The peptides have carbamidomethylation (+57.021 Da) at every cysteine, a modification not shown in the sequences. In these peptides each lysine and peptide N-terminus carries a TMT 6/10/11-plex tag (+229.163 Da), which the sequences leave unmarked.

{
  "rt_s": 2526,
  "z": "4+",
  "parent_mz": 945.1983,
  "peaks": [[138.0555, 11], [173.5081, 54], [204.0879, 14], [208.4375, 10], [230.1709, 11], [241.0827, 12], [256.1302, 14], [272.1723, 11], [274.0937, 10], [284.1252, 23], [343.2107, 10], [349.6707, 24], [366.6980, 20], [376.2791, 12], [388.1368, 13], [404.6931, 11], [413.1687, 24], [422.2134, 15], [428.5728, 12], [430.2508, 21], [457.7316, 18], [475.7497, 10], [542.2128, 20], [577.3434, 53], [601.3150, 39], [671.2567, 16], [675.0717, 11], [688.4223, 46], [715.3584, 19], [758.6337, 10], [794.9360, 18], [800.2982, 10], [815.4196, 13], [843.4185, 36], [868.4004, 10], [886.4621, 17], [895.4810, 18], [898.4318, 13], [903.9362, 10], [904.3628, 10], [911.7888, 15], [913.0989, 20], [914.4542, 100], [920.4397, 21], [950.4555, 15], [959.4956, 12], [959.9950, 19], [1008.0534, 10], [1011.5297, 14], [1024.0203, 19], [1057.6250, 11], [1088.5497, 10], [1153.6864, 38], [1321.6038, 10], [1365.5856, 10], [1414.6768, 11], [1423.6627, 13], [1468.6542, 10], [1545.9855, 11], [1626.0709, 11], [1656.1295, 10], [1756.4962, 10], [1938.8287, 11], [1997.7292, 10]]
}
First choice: AEGNNQAPGEEEEEEEEATNTHPPASLPSQK
Assignment confidence: probable
Modified residues: only the fixed ones
Source protein: Chromogranin-A (CHGA, P10645)
Residues the ladder does not order: A1-E2, G3-N4, P8-H22, P23-L27, P28-Q30
Peak annotations: 376.2791 y1 +K, 688.4223 y4 +PSQ, 1153.6864 y9, 577.3434 y9 2+, 430.2508 b2 +AE, 601.3150 b4 +GN, 715.3584 b5 +N, 843.4185 b6 +Q, 914.4542 b7 +A, 794.9360 y13-H2O 2+, 959.4956 y16-H2O 2+, 959.9950 y16-NH3 2+, 1024.0203 y17-H2O 2+, 1088.5497 y18-H2O 2+, 1423.6627 y24-H2O 2+, 815.4196 a6, 886.4621 a7, 256.1302 PAS internal, 284.1252 PGE internal, 388.1368 EEE internal, 413.1687 PGEE internal, 542.2128 PGEEE internal, 671.2567 PGEEEE internal, 230.1709 cleaved tag

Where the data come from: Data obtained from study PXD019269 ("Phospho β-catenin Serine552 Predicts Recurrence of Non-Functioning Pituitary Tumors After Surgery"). Species sampled: Homo sapiens. Phosphoproteomic comparison of non-functioning pituitary neuroendocrine tumours grouped as non-invasive/non-recurrent, invasive and recurrent, aiming to find phosphorylation markers of recurrence after surgery. Tumour lysates were pooled per subgroup, TMT 4-plex labelled, combined, fractionated into 12 fractions and each fraction run in duplicate. Sample details: material: pituitary tumour tissue; clinical group: non-functioning pituitary tumour; extract: TiO2 phosphopeptide enrichment; tmt channels: non-invasive/non-recurrent (126), invasive (127, 129), recurrent (130); fraction: bRPLC fraction 5. Enzyme used for proteolysis: trypsin. For these measurements the instrument was LTQ Orbitrap and fragmentation was done by HCD.